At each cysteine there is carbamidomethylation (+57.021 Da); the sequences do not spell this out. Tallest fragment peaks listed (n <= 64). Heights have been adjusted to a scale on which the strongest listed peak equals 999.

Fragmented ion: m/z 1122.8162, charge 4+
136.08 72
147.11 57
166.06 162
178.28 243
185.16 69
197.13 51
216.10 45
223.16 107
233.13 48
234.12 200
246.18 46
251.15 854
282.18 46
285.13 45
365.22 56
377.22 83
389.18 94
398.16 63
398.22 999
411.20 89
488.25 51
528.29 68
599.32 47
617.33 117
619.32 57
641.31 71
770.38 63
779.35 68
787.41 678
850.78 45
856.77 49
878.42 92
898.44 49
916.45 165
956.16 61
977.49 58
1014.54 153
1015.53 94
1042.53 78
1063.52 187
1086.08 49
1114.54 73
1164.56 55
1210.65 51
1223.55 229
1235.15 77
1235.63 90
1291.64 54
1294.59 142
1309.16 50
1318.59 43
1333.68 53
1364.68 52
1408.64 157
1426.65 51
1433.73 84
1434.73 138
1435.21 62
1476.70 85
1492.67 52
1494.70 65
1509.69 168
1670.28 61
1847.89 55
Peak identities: y1 +K at 147.11, y2 +V at 246.18, y3 +M at 377.22, y5 +NQ at 619.32, y7 +PA at 787.41, y8 +E at 916.45, y9 +F at 1063.52, y10 +C at 1223.55, y11 +A at 1294.59, y12 +N at 1408.64, y13 +T at 1509.69, b2 +IH at 251.15, b3 +F at 398.22, b9 at 1014.54, b11 +PV at 1210.65, b26^2 at 1433.73, b26^3 at 956.16, y4-17 at 488.25, y7-17 at 770.38, y8-18 at 898.44, y13-17 at 1492.67, a2 at 223.16, internal-PV at 197.13, internal-TN at 216.10, internal-PLA at 282.18, internal-HF at 285.13, internal-PANQ at 411.20, internal-PLATYA at 617.33, internal-PANQMV at 641.31, imm. Y at 136.08
Match: IHFPLATYAPVISAEKAYHEQLSVAEITNACFEPANQMVK, probability 90%
Modifications: only the fixed ones | Molecular formula: C203H311N51O60S2 | Calculated mass: 4487.2294 Da | Intensity explained: 66% | Backbone bonds with an ion: 16 of 39 | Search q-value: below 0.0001 | Residues whose order the peaks leave open: I1-H2, P4-A9, P10-V11, I12-E26, P34-A35, N36-Q37

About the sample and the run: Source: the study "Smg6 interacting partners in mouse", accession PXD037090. Source organism: Mus musculus. The sample: material: chromatoid body from testis; genotype: Smg6 germ-cell conditional knockout (Ngn3-Cre); extract: DDX4 immunoprecipitation (chromatoid body isolation). The enzyme used for digestion was trypsin. Instrument = LTQ Orbitrap Elite; fragmentation = HCD.